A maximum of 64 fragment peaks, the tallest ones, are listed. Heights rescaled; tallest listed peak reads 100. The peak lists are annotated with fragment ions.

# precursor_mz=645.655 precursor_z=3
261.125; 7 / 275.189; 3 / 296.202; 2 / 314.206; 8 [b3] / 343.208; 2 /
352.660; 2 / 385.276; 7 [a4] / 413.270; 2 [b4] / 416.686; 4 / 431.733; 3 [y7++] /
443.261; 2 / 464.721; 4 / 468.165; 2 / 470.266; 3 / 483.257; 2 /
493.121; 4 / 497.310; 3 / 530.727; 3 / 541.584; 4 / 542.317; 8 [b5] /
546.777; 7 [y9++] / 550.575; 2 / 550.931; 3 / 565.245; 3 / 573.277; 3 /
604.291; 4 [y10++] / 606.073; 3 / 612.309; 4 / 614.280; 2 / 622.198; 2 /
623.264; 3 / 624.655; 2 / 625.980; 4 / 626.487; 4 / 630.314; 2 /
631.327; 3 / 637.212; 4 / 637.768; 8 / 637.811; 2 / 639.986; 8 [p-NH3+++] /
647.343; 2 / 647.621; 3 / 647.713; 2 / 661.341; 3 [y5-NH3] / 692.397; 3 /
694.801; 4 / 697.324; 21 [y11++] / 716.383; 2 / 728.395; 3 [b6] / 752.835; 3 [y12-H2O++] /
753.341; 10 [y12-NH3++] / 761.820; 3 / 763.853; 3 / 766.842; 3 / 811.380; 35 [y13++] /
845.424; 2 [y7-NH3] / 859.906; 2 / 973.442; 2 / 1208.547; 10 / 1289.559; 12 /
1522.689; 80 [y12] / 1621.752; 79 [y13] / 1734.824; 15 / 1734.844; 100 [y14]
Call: TVLVEWDETSPRPYSR
P(correct): 0.90
Calculated mass: 1933.9534 Da | Intensity explained: 70% | Cleavages seen: 7 of 15 | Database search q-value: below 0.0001 | Protein match: Glycosyl hydrolase family 109 protein 1 (Amuc_0017, B2UL75)

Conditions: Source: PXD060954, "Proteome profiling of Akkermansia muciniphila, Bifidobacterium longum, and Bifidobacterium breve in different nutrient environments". Source organism: Akkermansia muciniphila ATCC BAA-835. Experimental condition: strain: ATCC BAA-835; treatment: monoculture; medium: BHI base medium; material: cell pellet; time: 24 h. Cleaved with trypsin. What were the spectra measured on? timsTOF Pro.